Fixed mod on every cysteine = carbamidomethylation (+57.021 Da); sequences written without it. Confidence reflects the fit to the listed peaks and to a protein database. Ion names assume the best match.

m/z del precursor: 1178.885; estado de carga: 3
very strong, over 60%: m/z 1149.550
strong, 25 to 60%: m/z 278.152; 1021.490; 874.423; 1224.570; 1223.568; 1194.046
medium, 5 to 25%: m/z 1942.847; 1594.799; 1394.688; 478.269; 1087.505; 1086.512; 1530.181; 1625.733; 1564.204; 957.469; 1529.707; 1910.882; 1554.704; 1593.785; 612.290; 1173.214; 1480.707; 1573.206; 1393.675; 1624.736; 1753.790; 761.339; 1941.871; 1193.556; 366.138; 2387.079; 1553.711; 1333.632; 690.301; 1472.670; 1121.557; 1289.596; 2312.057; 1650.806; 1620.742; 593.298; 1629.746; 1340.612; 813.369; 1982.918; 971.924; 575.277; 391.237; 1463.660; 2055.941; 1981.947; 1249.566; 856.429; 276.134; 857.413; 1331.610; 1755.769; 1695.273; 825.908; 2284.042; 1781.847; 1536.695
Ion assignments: internal FQ 276.134, y2+ 278.152, y3+ 391.237, y4+ 478.269, b9++ 575.277, y10++ 612.290, b5+ 690.301, b6+ 761.339, b14++ 825.908, y7+ 856.429, b7+ 874.423, y8+ 957.469, b8+ 1021.490, y9+ 1086.512, a9+ 1121.557, b9+ 1149.550, prec-NH3+++ 1173.214, y21++ 1193.556, y10+ 1223.568, y10+ isotope 1224.570, b22++ 1289.596, b11+ 1333.632, y12+ 1393.675, b12+ 1480.707, y13+ 1553.711, y13+ isotope 1554.704, b13+ 1593.785, b13+ isotope 1594.799, b28-NH3++ 1620.742, y14+ 1624.736, y14+ isotope 1625.733, b14+ 1650.806, y15+ 1753.790, b15+ 1781.847, b16+ 1910.882, b20+ 2312.057
Best hit: FRCPEALFQPSFLGMEACGIHETTYNSIMK (very high)
Mods: only the fixed ones; Chemical formula: C156H236N40O46S4; Monoisotopic mass: 3533.6240 Da; Explained intensity: 66%; Cleavages seen: 20 of 29; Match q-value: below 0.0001; Protein: Actin-5C (Act5C, P10987); Position in protein: 256-285; Taxon: Drosophila melanogaster; Measured neutral mass: 3533.633 Da; Residues the ladder does not order: F1-E5, P10-S11, G19-I20, T24-N26, M29-K30

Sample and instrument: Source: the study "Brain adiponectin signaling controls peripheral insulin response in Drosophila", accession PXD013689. The sample originates from Drosophila melanogaster. Anti-Myc µMACS immunoprecipitation from whole larval lysate, SDS elution, trypsin digestion, nanoLC-MS/MS on EASY-nLC 1000 with Q Exactive Plus; Mascot/Proline identification, spectral-count quantification with an edgeR negative-binomial test. Conditions of this sample: material: whole larvae lysate; extract: anti-Myc immunoprecipitation. Digestion: trypsin.